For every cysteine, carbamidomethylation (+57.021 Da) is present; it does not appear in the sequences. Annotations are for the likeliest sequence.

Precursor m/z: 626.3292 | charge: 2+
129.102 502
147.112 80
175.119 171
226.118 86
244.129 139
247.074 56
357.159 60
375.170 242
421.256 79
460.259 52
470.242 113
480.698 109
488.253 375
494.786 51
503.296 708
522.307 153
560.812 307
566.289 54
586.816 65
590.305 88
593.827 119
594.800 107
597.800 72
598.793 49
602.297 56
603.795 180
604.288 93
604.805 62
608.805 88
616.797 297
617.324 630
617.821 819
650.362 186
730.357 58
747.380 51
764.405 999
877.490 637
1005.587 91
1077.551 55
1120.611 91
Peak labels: y(6) = 764.405, parent-NH3^2 = 617.821, y(8)^2 = 503.296, y(7) = 877.490, parent-H2O^2 = 617.324, b(4) = 488.253, y(9)^2 = 560.812, b(3) = 375.170, y(5) = 650.362, y(1) = 175.119, y(4) = 522.307, internal DK = 244.129, b(4)-H2O = 470.242, y(9) = 1120.611, y(8) = 1005.587, y(3) = 421.256, b(3)-H2O = 357.159, b(6) = 730.357, b(2) = 247.074, b(5) = 602.297, a(4) = 460.259, y(8)-NH3^2 = 494.786, y(6)-NH3 = 747.380
ID: MDKINQTFVR (high)
Modified residues: none | Cleavages seen: 8 of 9 | Neutral mass: 1250.644 Da

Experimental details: Experimental condition: run type: standard. Dissociation method: HCD. Origin: chemical peptide synthesis.